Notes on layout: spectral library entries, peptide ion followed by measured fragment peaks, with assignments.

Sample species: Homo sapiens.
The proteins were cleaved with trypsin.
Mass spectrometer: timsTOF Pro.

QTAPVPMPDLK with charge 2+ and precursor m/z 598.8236
212.105	2	b2-H2O
213.089	2	b2-NH3
230.114	3	b2
240.102	2	?
240.171	2	?
245.096	2	?
260.198	6	y2
265.130	3	?
266.115	3	?
283.142	6	b3-H2O
298.178	2	?
301.152	3	b3
326.173	7	internal PDL
344.181	2	?
350.692	4	y6++
353.184	5	?
375.226	7	y3
381.179	10	b4-NH3
425.224	2	internal PVPM
434.242	2	?
441.182	6	internal PMPD
448.751	2	y8++
451.266	2	?
452.251	12	?
454.266	8	y4-H2O
457.177	5	?
472.277	75	y4
479.263	10	b5-H2O
480.255	8	?
481.251	3	?
484.268	2	y9++
497.275	3	b5
506.261	2	?
526.273	2	y10-NH3++
554.266	7	internal PMPDL
555.316	2	?
570.261	3	?
580.810	2	?
581.315	3	?
589.817	25	p-H2O++
603.317	6	y5
619.313	4	?
637.302	4	internal PVPMPD
652.368	15	?
654.383	6	?
679.360	4	?
682.363	3	y6-H2O
698.354	2	?
700.371	100	y6
707.356	8	b7-H2O
716.366	47	?
741.425	2	?
750.390	2	?
751.433	2	?
799.438	10	y7
815.430	3	?
822.421	2	b8
856.453	2	?
896.492	42	y8
912.485	4	?
919.435	7	b9-H2O
967.528	18	y9
1032.520	3	b10-H2O
1068.577	5	y10
Confidence: firm, 99%